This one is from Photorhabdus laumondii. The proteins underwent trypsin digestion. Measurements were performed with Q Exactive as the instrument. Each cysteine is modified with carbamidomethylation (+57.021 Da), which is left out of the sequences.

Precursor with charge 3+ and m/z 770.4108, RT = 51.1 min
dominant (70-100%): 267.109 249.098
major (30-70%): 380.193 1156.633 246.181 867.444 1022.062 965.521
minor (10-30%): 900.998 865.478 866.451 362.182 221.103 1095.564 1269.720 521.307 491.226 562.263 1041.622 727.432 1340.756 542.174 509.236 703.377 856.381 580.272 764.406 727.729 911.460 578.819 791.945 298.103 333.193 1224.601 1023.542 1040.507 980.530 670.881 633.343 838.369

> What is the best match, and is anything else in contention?
EHLEAFELALDNVRPTVEVK (firm)

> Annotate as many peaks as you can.
246.181 -> y2, 249.098 -> b2-H2O, 267.109 -> b2, 362.182 -> b3-H2O, 380.193 -> b3, 491.226 -> b4-H2O, 509.236 -> b4, 521.307 -> y9²⁺, 562.263 -> b5-H2O, 578.819 -> y10²⁺, 580.272 -> b5, 670.881 -> y12²⁺, 764.406 -> precursor-H2O³⁺, 791.945 -> y14²⁺, 838.369 -> b7-H2O, 856.381 -> b7, 865.478 -> y15²⁺, 900.998 -> y16²⁺, 965.521 -> y17²⁺, 1022.062 -> y18²⁺, 1040.507 -> b9, 1156.633 -> y10, 1269.720 -> y11, 1340.756 -> y12